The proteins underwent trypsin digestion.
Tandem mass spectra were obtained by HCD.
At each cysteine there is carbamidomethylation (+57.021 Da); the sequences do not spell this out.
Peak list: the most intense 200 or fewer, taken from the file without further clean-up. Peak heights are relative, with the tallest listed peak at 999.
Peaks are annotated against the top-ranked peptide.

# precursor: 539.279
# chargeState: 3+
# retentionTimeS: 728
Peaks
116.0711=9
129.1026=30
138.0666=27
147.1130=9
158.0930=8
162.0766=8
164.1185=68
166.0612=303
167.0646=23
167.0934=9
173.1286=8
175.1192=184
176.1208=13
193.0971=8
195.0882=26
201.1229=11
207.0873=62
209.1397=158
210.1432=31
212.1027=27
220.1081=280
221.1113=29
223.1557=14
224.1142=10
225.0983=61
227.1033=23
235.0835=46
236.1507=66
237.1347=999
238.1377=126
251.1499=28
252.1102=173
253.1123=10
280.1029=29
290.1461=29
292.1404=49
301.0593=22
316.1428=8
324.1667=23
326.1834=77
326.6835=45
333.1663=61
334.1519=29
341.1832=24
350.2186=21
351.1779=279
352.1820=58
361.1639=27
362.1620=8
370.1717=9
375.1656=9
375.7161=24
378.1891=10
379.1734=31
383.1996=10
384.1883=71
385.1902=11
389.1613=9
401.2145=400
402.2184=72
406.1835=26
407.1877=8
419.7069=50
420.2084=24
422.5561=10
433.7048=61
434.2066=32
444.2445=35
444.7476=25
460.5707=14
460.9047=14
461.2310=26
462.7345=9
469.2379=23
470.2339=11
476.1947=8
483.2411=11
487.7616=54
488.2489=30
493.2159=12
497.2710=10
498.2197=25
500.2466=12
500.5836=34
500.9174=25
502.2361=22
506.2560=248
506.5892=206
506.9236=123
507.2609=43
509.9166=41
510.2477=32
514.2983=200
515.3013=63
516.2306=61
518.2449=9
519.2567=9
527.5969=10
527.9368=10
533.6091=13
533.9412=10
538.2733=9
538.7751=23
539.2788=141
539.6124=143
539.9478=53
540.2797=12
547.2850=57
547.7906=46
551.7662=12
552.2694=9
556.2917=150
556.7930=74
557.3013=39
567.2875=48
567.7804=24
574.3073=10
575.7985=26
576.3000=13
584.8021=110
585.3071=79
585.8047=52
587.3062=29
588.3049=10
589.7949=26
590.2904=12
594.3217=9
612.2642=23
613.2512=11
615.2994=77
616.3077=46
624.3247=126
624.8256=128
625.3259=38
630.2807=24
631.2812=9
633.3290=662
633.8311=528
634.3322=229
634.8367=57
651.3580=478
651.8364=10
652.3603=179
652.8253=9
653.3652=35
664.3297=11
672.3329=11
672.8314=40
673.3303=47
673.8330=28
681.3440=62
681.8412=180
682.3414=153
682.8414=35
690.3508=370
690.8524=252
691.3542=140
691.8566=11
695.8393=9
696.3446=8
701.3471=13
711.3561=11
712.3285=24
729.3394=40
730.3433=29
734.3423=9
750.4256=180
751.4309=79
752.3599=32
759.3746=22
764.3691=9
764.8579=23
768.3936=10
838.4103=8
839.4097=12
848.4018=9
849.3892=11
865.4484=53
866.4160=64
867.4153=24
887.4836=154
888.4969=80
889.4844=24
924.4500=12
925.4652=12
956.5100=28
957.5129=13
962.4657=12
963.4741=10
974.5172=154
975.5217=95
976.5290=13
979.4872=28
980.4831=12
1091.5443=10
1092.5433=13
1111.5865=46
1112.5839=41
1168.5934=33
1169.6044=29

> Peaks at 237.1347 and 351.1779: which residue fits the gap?
The gap amounts to 114.0432; the matching residue is asparagine (N) at residue mass 114.0429.

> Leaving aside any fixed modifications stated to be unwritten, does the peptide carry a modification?
No modification to report.

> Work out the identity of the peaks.
175.1192 y1 +R | 401.2145 y3 +PE | 514.2983 y4 +L | 651.3580 y5 +H | 326.1834 y5++ | 750.4256 y6 +V | 375.7161 y6++ | 887.4836 y7 +H | 444.2445 y7++ | 974.5172 y8 +S | 487.7616 y8++ | 556.2917 y9++ +H | 1168.5934 y10 +G | 584.8021 y10++ | 633.3290 y11++ +P | 422.5561 y11+++ | 690.3508 y12++ +N | 460.5707 y12+++ | 506.2560 y13+++ +H | 237.1347 b2 +VH | 351.1779 b3 +N | 729.3394 b7 | 433.7048 b8++ +H | 483.2411 b9++ +V | 551.7662 b10++ +H | 158.0930 y1-NH3 | 383.1996 y3-H2O | 384.1883 y3-NH3 | 497.2710 y4-NH3 | 956.5100 y8-H2O | 547.2850 y9-H2O++ | 575.7985 y10-H2O++ | 624.3247 y11-H2O++ | 681.3440 y12-H2O++ | 681.8412 y12-NH3++ | 333.1663 b3-H2O | 334.1519 b3-NH3 | 209.1397 a2 | 701.3471 a7 | 539.2788 precursor+++ | 167.0934 internal GH-CO | 195.0882 internal GH | 207.0873 internal HS-H2O | 212.1027 internal NP | 223.1557 internal HL-CO | 224.1142 internal HN-CO | 225.0983 internal HS | 227.1033 internal PE | 251.1499 internal HL | 252.1102 internal HN | 292.1404 internal PGH | 324.1667 internal SHV | 350.2186 internal VHL | 379.1734 internal PGHS | 406.1835 internal HNPG | 516.2306 internal PGHSH | 615.2994 internal PGHSHV | 176.1208 y1 M+1 | 210.1432 a2 M+1 | 238.1377 b2 M+1 | 253.1123 internal HN M+1 | 326.6835 y5++ M+1 | 352.1820 b3 M+1 | 385.1902 y3-NH3 M+1 | 402.2184 y3 M+1 | 407.1877 internal HNPG M+1 | 434.2066 b8++ M+1 | 444.7476 y7++ M+1 | 460.9047 y12+++ M+1 | 506.5892 y13+++ M+1 | 506.9236 y13+++ M+2 | 507.2609 y13+++ M+3 | 515.3013 y4 M+1 | 539.6124 precursor+++ M+1 | 539.9478 precursor+++ M+2 | 540.2797 precursor+++ M+3 | 547.7906 y9-H2O++ M+1 | 552.2694 b10++ M+1 | 556.7930 y9++ M+1 | 576.3000 y10-H2O++ M+1 | 585.3071 y10++ M+1 | 585.8047 y10++ M+2 | 616.3077 internal PGHSHV M+1 | 624.8256 y11-H2O++ M+1 | 625.3259 y11-H2O++ M+2 | 633.8311 y11++ M+1 | 634.3322 y11++ M+2 | 634.8367 y11++ M+3 | 652.3603 y5 M+1 | 653.3652 y5 M+2 | 682.3414 y12-NH3++ M+1 | 682.8414 y12-NH3++ M+2 | 690.8524 y12++ M+1 | 691.3542 y12++ M+2 | 691.8566 y12++ M+3 | 730.3433 b7 M+1 | 751.4309 y6 M+1 | 957.5129 y8-H2O M+1 | 975.5217 y8 M+1 | 976.5290 y8 M+2 | 1169.6044 y10 M+1

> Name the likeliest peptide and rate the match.
VHNPGHSHVHLPER
Match confidence: near certain, 99%